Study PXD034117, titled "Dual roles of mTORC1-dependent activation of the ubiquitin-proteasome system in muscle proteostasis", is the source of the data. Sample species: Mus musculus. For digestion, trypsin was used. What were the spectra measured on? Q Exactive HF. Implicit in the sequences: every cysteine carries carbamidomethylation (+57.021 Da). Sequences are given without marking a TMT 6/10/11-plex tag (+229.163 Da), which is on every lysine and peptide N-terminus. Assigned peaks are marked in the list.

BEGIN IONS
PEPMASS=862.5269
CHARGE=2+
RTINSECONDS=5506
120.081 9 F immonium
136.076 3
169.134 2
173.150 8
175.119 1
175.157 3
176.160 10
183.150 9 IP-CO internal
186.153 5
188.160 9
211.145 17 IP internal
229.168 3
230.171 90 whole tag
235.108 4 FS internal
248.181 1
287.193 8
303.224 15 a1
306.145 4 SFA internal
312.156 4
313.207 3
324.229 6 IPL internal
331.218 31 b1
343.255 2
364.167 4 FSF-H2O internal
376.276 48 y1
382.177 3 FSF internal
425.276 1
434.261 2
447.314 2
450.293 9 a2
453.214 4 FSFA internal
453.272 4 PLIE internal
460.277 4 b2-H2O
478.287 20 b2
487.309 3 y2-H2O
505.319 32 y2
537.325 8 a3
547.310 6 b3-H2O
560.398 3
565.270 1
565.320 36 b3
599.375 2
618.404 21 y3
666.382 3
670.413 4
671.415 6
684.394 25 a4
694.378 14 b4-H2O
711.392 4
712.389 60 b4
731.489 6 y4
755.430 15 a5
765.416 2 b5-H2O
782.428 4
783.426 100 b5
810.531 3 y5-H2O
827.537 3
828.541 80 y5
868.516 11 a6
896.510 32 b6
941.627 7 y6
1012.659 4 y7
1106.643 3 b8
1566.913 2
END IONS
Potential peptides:
  TFSFAIPLIEK [confident]
Elemental formula: C78[13C]8H136N14[15N]2O20
Calculated mass: 1723.0326 Da
Matched intensity: 88%
Source protein: Nucleolar RNA helicase 2 (Ddx21, Q9JIK5)
Species: Mus musculus
Observed mass: 1723.039 Da
Order not shown by the fragments: none